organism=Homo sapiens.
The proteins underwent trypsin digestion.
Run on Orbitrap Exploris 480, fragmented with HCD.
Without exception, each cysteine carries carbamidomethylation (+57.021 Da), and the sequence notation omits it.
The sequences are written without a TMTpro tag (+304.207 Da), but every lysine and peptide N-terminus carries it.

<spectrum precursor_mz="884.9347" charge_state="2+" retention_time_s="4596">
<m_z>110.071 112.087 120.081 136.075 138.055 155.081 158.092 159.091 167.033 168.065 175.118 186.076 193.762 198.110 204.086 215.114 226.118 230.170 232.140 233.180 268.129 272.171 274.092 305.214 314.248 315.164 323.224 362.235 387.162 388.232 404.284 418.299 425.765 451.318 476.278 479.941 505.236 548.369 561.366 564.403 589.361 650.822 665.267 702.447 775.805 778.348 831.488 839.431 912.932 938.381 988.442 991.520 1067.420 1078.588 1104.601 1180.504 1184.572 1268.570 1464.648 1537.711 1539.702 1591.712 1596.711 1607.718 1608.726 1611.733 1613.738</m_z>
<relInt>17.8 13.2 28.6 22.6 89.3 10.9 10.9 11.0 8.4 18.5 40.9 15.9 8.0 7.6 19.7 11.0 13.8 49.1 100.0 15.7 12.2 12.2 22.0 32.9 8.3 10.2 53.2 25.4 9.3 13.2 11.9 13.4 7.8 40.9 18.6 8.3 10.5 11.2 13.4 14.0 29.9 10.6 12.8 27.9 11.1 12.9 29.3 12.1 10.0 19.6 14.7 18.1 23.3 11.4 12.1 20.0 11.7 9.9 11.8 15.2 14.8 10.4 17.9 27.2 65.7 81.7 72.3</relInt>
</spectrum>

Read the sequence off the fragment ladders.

The precursor at m/z 884.9347, charge 2+, has a neutral mass of 1767.855 Da.

Beginning at water plus a proton (19.018), read the y ions from the C-terminus:
y1 175.118: +156.100 = R
y2 232.140: +57.022 = G
y? 505.236: +273.096 = a gap, perhaps C(+57.02) + L/I, or S + W
y? 665.267: +160.031 = C(+57.02)
y? 778.348: +113.081 = L/I
y? 938.381: +160.033 = C(+57.02)
y? 1067.420: +129.039 = maybe E
y? 1180.504: +113.084 = L/I
From the last y ion to the whole peptide (MH+): 588.36 = a gap, perhaps Q + R, after taking off the terminal +304.21

Starting from a proton (1.007), the b series reads from the N-terminus:
b1 362.235: +361.228 = G with the terminal +304.21
b2 476.278: +114.043 = N
b3 589.361: +113.083 = L/I
b4 702.447: +113.086 = L/I
b5 831.488: +129.041 = maybe E
b6 991.520: +160.032 = C(+57.02)
b7 1104.601: +113.081 = L/I

Putting the steps together: GNLL[129.041 Da]CLC[273.096 Da]GR. This is not a full sequence. Mass does not tell L from I, so L stands for either.

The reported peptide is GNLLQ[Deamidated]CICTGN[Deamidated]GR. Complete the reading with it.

Gap 129.041 -> Q[Deamidated] (129.043)
Gap 273.096 -> TGN[Deamidated] (273.096)
The whole peptide comes to 1767.857 Da, against 1767.855 measured.

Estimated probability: 99%
Peaks accounted for: y1+ 175.12 | y2+ 232.14 | y5+ 505.24 | y6+ 665.27 | y7+ 778.35 | y8+ 938.38 | y9+ 1067.42 | y10+ 1180.50 | b1+ 362.24 | b2+ 476.28 | b3+ 589.36 | b4+ 702.45 | b5+ 831.49 | b6+ 991.52 | b7+ 1104.60 | y1-NH3+ 158.09 | y2-NH3+ 215.11 | y4-NH3+ 387.16 | a3+ 561.37 | immonium R-NH3 112.09 | intact tag 305.21